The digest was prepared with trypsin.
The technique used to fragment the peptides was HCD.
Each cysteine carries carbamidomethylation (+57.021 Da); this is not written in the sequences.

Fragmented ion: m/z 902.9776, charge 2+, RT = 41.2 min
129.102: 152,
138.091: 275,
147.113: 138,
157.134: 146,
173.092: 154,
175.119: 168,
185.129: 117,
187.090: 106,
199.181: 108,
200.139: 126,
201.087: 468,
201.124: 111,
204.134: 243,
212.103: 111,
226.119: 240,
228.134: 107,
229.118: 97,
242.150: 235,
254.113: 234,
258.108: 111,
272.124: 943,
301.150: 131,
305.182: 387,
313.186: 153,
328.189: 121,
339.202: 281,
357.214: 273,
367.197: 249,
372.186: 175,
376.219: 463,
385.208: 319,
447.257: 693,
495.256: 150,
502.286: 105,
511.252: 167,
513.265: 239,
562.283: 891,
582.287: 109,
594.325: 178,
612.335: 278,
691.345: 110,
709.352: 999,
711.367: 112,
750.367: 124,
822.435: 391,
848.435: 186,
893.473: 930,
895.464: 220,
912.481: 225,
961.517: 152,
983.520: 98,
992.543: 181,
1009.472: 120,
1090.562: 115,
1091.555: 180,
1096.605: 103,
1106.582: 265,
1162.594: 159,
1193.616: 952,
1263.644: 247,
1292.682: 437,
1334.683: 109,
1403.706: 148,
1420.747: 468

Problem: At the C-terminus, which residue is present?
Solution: Lysine [K].

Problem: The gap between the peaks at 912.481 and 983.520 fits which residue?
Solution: That is a gap of 71.039, so it matches alanine (A) (residue mass 71.037).

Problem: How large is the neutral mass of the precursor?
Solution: 1803.941 Da, where the mass equals 2 times (m/z − 1.00728).

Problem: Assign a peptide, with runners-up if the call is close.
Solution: EAAIQVSNVAIFN[+0.9840]AATGK
Estimated confidence: 0.99

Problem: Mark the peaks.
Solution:
- 147.11: y1
- 204.13: y2
- 305.18: y3
- 376.22: y4
- 447.26: y5
- 562.28: y6
- 709.35: y7
- 822.44: y8
- 893.47: y9
- 992.54: y10
- 1106.58: y11
- 1193.62: y12
- 1292.68: y13
- 1420.75: y14
- 201.09: b2
- 272.12: b3
- 385.21: b4
- 513.27: b5
- 612.34: b6
- 912.48: b9
- 983.52: b10
- 1096.61: b11
- 129.10: y1-18
- 691.35: y7-18
- 1403.71: y14-17
- 254.11: b3-18
- 367.20: b4-18
- 495.26: b5-18
- 594.33: b6-18
- 173.09: a2
- 357.21: a4
- 157.13: AI-28 internal
- 185.13: AI internal
- 200.14: QV-28 internal
- 228.13: QV internal
- 242.15: IQ internal
- 258.11: N[+0.9840]AA internal
- 301.15: VSN internal
- 313.19: AIQ internal
- 372.19: SNVA internal

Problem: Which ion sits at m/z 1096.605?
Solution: mz=1096.605; ion=b11; description=the first 11 residues (EAAIQVSNVAI), charge 1+

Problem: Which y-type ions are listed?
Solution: y1, y2, y3, y4, y5, y6, y7, y8, y9, y10, y11, y12, y13 and y14.

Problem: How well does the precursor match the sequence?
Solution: The error is +2.2 ppm relative to the theoretical m/z of 902.9756.